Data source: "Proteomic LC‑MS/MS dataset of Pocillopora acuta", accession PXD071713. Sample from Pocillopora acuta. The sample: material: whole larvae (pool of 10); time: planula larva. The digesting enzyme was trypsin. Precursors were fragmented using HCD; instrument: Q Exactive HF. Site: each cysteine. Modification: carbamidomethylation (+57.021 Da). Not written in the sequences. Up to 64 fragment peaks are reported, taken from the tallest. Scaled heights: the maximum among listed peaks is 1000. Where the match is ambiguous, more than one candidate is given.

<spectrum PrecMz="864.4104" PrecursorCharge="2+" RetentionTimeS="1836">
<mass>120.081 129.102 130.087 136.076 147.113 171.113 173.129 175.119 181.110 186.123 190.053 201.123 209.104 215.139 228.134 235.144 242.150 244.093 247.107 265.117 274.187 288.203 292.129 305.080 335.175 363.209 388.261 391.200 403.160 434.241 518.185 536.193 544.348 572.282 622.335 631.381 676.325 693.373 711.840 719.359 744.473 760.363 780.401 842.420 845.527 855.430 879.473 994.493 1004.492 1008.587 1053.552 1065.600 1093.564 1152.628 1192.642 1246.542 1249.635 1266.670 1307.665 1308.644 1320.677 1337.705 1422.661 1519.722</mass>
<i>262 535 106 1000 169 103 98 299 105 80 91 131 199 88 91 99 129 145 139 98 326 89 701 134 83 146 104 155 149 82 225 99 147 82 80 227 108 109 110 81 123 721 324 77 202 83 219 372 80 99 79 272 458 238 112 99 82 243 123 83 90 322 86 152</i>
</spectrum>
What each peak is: y1 = 175.119, y2 = 274.187, y5 = 622.335, y6 = 693.373, y7 = 780.401, y8 = 879.473, y9 = 994.493, y10 = 1093.564, y11 = 1192.642, y12 = 1307.665, b4 = 536.193, b3-H2O = 403.160, b4-H2O = 518.185, a2 = 265.117, Imm-Y = 136.076
Putative IDs:
* EYQDVVDVSAAYNVR, 0.90
Modifications: none
Formula: C75H114N20O27
Explained intensity: 33%
Observed mass: 1726.806 Da
Stretches of unproven order: E1-Q3, A11-N13